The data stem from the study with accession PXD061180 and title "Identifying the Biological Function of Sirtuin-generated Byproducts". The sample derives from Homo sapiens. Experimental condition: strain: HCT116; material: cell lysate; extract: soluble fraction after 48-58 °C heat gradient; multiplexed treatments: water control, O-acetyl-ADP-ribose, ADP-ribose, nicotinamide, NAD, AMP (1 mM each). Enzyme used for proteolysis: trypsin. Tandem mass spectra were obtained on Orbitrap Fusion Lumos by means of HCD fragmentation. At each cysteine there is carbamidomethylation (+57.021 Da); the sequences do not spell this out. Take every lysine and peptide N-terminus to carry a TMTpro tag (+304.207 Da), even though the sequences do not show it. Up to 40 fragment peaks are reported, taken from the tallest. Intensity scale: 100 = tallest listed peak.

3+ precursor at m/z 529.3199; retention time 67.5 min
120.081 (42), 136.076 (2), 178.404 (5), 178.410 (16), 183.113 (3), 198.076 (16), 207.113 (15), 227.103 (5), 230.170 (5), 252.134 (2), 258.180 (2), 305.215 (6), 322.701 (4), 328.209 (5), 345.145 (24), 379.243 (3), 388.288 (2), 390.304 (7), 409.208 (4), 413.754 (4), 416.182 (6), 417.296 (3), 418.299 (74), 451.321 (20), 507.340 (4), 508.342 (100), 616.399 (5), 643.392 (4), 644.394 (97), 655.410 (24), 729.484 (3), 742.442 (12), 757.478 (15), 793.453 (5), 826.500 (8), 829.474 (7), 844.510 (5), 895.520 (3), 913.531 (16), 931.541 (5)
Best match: LPELSSFGK
Chance of being right: 99%
Calculated mass: 1584.9372 Da
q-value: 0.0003
Precursor neutral mass: 1584.938 Da
Stretches of unproven order: P2-E3
Assigned peaks:
120.081 42 immonium F
136.076 2 ?
178.404 5 ?
178.410 16 ?
183.113 3 ?
198.076 16 ?
207.113 15 ?
227.103 5 internal PE
230.170 5 ?
252.134 2 ?
258.180 2 ?
305.215 6 intact tag
322.701 4 ?
328.209 5 y3^2
345.145 24 ?
379.243 3 ?
388.288 2 ?
390.304 7 a1
409.208 4 ?
413.754 4 ?
416.182 6 ?
417.296 3 ?
418.299 74 b1
451.321 20 y1
507.340 4 ?
508.342 100 y2
616.399 5 a3
643.392 4 ?
644.394 97 b3
655.410 24 y3
729.484 3 a4
742.442 12 y4
757.478 15 b4
793.453 5 ?
826.500 8 b5-18
829.474 7 y5
844.510 5 b5
895.520 3 ?
913.531 16 b6-18
931.541 5 b6